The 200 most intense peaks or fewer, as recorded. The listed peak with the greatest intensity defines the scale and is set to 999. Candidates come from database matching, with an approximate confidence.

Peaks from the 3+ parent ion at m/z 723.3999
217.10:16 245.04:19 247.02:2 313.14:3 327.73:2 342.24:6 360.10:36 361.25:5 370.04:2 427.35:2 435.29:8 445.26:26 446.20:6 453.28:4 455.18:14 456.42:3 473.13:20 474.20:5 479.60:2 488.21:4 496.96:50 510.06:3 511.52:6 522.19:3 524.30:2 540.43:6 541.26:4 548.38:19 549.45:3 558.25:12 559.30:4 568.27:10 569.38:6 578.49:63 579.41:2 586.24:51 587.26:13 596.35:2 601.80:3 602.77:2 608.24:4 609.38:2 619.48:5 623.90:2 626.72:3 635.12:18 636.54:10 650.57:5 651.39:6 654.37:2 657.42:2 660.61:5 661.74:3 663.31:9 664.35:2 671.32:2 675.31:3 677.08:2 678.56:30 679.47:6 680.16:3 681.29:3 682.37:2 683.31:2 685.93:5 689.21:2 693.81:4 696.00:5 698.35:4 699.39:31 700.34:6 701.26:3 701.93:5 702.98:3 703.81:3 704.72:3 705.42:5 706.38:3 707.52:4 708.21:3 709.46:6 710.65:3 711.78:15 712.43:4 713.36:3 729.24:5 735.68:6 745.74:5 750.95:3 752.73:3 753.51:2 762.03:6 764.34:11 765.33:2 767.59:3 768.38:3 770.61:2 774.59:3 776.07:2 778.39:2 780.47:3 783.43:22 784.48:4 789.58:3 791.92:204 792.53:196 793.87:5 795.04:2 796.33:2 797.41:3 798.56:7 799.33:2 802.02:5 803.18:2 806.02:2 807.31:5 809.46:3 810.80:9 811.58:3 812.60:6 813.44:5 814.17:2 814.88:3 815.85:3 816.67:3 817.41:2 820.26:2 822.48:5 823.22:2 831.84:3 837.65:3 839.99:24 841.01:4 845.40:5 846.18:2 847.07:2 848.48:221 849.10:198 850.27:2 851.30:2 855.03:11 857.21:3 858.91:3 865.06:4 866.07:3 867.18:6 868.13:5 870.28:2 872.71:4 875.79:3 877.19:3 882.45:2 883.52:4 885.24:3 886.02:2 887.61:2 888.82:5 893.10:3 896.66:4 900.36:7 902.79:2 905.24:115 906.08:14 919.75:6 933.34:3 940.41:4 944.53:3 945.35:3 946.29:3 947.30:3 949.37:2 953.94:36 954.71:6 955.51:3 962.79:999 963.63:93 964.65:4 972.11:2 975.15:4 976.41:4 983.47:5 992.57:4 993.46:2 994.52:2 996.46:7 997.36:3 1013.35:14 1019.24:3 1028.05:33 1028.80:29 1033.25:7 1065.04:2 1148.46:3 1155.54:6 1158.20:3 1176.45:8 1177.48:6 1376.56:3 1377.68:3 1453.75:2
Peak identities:
496.96	y8(2+)
578.49	y9(2+) +Y
678.56	y11(2+) +SL
791.92	y13(2+) +IN
848.48	y14(2+) +L
905.24	y15(2+) +I
962.79	y16(2+) +D
1028.05	y17(2+) +M
360.10	b3 +LMD
586.24	b5 +IL
699.39	b6 +I
445.26	a4
361.25	b3 13C
587.26	b5 13C
700.34	b6 13C
Sequence: LMDILINSLYSNKDIFLR
Confidence: 0.99
Elemental formula: C99H162N24O28S; Backbone bonds with an ion: 9 of 17; Protein's organism: Pisum sativum; Precursor neutral mass: 2167.178 Da

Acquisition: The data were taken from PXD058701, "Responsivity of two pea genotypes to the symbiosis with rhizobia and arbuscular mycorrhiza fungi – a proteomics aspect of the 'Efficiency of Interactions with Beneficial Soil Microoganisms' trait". The sample was taken from Lathyrus oleraceus. Experimental condition: strain: k-3358 (low responsive); material: root; treatment: non-inoculated control; time: 4 weeks growth; medium: non-sterile soil. The digesting enzyme was trypsin. The peptide ions were fragmented by CID; the mass spectrometer was LTQ Orbitrap. Fragment tolerance: 0.5 m/z.